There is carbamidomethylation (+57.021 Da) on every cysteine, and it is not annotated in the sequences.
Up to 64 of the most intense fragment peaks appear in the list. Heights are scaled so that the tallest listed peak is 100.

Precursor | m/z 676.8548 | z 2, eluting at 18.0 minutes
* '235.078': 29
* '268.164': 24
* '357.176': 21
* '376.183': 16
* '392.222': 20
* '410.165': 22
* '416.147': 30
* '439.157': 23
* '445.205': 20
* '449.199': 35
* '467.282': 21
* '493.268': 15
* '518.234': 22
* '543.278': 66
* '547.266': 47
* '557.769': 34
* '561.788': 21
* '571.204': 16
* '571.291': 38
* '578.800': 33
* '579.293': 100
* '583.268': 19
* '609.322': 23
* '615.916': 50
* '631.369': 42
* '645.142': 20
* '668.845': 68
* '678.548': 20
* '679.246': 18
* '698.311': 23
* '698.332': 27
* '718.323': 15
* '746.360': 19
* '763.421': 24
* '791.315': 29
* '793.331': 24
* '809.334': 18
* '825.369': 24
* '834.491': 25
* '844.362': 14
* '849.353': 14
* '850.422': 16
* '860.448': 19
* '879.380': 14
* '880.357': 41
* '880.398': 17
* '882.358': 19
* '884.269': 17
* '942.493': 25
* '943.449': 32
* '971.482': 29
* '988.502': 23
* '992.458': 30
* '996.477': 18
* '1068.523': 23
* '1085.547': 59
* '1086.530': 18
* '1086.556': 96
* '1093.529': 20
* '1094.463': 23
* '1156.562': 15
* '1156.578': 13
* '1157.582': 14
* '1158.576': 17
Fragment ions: 268.16 (b3), 357.18 (internal NEI), 493.27 (b5), 543.28 (y9 2+), 547.27 (b10 2+), 578.80 (y10 2+), 631.37 (y5), 850.42 (b8), 860.45 (y7), 971.48 (y8-NH3), 988.50 (y8), 1068.52 (y9-NH3), 1085.55 (y9), 1093.53 (b10), 1156.58 (y10), 1157.58 (y10 iso1), 1158.58 (y10 iso2)
Top hit: PVAPQNDKNEIK (confidence 99%)
PTMs: none
Formula: C58H97N17O20
Calculated monoisotopic mass: 1351.7096 Da
Precursor error: -10.7 ppm
Neutral mass: 1351.695 Da
Order not fixed by the main ion series: P1-V2, N6-D7, N9-E10, I11-K12

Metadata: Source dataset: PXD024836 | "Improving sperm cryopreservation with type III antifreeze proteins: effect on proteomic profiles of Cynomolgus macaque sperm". Sample conditions: organism: Macaca fascicularis; material: sperm. The proteins were cleaved with trypsin. Acquired on timsTOF Pro.